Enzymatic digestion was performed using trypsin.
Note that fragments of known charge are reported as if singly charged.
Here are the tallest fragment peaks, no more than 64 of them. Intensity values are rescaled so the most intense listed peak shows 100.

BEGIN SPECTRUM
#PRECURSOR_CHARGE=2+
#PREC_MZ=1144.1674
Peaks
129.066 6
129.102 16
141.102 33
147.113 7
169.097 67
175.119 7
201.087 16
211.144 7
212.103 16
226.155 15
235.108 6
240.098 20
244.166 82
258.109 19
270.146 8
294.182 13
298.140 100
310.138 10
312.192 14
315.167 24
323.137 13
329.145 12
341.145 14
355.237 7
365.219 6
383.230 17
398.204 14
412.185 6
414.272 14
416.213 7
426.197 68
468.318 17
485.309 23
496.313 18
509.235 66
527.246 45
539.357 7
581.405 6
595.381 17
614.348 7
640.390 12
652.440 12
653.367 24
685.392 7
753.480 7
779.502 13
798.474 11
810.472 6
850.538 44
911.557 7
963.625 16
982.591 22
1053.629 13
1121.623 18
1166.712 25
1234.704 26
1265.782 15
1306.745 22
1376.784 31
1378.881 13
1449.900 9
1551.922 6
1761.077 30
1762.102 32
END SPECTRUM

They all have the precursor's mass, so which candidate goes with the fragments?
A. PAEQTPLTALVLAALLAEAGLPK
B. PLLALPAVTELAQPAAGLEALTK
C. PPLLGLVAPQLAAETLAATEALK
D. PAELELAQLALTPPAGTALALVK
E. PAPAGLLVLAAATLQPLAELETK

The peptide is PAEQTPLTALVLAALLAEAGLPK (A). b and y ion matches: 22 for A, 2 for B, 1 for C, 3 for D and 2 for E.

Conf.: firm
Peaks accounted for:
* 298.140 = b3
* 244.166 = y2
* 426.197 = b4
* 169.097 = b2
* 509.235 = b5-H2O
* 527.246 = b5
* 141.102 = a2
* 1376.784 = b14
* 1761.077 = y18
* 1234.704 = b12
* 1166.712 = y12
* 485.309 = y5
* 982.591 = y10
* 240.098 = internal-EQ-H2O
* 258.109 = internal-EQ
* 496.313 = internal-PLTAL
* 1121.623 = b11
* 383.230 = internal-PLTA
* 595.381 = internal-PLTALV
* 129.102 = y1-H2O
* 201.087 = internal-AE
* 1265.782 = y13
* 226.155 = y2-H2O
* 414.272 = y4
* 312.192 = internal-TPL
* 398.204 = a4
* 1053.629 = y11
* 294.182 = internal-TPL-H2O
* 1378.881 = y14
* 329.145 = internal-AEQ
* 798.474 = y8
* 1449.900 = y15
* 270.146 = a3
* 911.557 = y9
* 614.348 = y6
* 685.392 = y7
* 147.113 = y1
* 211.144 = internal-PL
* 355.237 = internal-VLAA
* 129.066 = internal-AG